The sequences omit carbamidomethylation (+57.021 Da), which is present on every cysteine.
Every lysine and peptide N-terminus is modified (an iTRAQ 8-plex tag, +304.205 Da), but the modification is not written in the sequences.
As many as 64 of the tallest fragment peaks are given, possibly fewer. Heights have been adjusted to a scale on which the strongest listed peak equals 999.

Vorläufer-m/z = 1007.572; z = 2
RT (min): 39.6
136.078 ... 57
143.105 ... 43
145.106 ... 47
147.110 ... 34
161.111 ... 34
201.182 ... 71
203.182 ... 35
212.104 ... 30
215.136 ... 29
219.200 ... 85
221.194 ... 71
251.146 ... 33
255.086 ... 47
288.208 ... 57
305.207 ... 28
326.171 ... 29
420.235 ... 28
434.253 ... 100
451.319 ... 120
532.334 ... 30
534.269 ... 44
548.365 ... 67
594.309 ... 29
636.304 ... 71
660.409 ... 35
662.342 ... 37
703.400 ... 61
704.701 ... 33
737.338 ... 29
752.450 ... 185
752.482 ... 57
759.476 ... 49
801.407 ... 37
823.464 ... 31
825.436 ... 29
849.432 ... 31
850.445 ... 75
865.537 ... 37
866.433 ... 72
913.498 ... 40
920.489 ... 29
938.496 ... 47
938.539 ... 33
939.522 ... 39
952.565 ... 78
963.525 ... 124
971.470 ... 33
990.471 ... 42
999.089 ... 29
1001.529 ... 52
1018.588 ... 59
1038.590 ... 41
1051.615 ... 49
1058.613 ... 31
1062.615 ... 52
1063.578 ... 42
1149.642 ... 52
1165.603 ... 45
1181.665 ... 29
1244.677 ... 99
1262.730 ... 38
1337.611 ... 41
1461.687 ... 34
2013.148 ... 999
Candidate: ESDTLIVSLPGFK (99%)
Theoretical neutral mass: 2013.1608 Da
Share of listed intensity explained: 25%
Bond coverage: 8 of 12
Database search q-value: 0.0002
Observed mass: 2013.129 Da
Assignments:
451.319  y1
752.450  y4
865.537  y5
952.565  y6
434.253  b1
636.304  b3
850.445  b5
963.525  b6
1062.615  b7
1149.642  b8
1262.730  b9
1244.677  b9-18
999.089  p-17(2+)

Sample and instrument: Sampled organism(s): Arachis hypogaea. Sample conditions: run type: fraction series; material: shell; extract: high-pH reversed-phase peptide fraction; itraq channels: mixed treatment conditions. Cleaved with trypsin. Spectrometer: TripleTOF 5600.